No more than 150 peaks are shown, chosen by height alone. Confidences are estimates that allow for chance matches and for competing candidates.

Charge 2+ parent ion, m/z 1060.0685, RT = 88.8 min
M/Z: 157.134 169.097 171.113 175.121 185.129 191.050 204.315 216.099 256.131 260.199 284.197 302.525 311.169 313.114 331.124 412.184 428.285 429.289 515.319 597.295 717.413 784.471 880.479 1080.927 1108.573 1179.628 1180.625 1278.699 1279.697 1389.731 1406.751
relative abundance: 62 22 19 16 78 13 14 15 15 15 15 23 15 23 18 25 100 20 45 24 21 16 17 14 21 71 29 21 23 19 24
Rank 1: ALVDNTVQVADIYTTSPALK (firm, 99%)
Mods: none | Chemical formula: C94H155N23O32 | Bond coverage: 10 of 19 | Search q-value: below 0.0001 | Stretches of unproven order: A1-L2, D4-V7, A10-I12, P17-A18, L19-K20
Fragment ions: 157.134 is a2, 169.097 is int PA, 171.113 is int VA, 185.129 is b2, 216.099 is int NT, 256.131 is int SPA, 260.199 is y2, 284.197 is b3, 313.114 is int DNT-H2O, 331.124 is int DNT, 428.285 is y4, 429.289 is y4 13C, 515.319 is y5, 717.413 is y7, 880.479 is y8, 1179.628 is y11, 1180.625 is y11 13C, 1278.699 is y12, 1279.697 is y12 13C, 1389.731 is y13-NH3, 1406.751 is y13

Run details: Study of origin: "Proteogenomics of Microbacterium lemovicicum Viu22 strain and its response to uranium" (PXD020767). This sample is of Microbacterium sp. LEw-1055 origin. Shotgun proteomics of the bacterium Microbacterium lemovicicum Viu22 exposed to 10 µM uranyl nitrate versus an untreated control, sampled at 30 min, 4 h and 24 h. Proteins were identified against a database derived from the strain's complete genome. Conditions of this sample: strain: Viu22. The proteins had been digested by trypsin. Instrument for these spectra: Q Exactive HF.